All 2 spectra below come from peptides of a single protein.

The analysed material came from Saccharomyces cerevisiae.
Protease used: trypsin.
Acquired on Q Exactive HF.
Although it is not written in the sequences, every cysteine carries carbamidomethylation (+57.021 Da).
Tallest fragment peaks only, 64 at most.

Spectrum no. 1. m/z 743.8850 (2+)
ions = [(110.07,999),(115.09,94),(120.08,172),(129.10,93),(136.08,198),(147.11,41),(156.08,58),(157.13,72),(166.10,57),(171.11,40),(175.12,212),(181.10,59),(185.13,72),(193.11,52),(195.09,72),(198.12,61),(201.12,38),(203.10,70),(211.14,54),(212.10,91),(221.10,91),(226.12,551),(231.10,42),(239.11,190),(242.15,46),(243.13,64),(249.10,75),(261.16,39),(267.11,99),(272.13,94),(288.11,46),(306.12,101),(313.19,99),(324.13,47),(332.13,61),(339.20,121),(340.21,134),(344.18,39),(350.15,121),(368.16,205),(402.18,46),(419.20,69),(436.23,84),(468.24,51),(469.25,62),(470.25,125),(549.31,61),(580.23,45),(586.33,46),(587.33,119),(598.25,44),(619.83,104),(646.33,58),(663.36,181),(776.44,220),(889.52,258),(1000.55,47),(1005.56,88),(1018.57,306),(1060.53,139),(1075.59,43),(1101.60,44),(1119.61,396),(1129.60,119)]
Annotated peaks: {"y1": 175.12, "y3": 436.23, "y4": 549.31, "y5": 663.36, "y6": 776.44, "y7": 889.52, "y8": 1018.57, "y9": 1119.61, "b2": 231.10, "b3": 368.16, "b5": 598.25, "y2-NH3": 272.13, "y3-NH3": 419.20, "y5-NH3": 646.33, "y8-H2O": 1000.55, "y9-H2O": 1101.60, "y10-H2O^2+": 619.83, "b3-H2O": 350.15, "b5-H2O": 580.23, "a2": 203.10, "int HT-H2O": 221.10, "int HT": 239.11, "int EL": 243.13, "int EH-H2O": 249.10, "int EH": 267.11, "int TEL": 344.18, "immonium H": 110.07, "immonium F": 120.08}
Suggested sequence: TEHTELLNIFNR
Conf.: 0.99

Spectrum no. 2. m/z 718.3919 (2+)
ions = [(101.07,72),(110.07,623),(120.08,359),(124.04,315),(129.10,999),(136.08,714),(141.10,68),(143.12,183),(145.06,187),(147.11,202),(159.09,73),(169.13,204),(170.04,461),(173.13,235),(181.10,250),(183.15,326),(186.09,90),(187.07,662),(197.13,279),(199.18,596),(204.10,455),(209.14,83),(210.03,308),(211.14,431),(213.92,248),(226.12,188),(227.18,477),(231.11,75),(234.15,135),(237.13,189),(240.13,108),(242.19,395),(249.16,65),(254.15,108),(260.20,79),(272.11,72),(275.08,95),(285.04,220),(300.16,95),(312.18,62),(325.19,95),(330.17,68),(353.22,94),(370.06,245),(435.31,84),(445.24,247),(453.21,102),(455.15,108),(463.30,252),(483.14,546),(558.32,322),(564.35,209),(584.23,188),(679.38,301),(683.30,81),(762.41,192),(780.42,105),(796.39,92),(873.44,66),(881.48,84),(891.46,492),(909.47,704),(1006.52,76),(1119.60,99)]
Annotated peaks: {"y2": 204.10, "b2": 227.18, "b4": 463.30, "b5": 564.35, "b6": 679.38, "b7": 780.42, "b8": 909.47, "b9": 1006.52, "b10": 1119.60, "y2-H2O": 186.09, "y2-NH3": 187.07, "y3-NH3": 300.16, "b7-H2O": 762.41, "b8-H2O": 891.46, "a2": 199.18, "a4": 435.31, "a8": 881.48, "int VHTD": 453.21, "immonium H": 110.07}
Suggested sequence: IIVHTDTEPLINA
Conf.: 0.99

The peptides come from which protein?
Flavohemoprotein (YHB1, P39676).

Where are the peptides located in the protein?
TEHTELLNIFNR (34-45), IIVHTDTEPLINA (334-346).

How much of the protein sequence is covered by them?
6% (25 of 399 residues).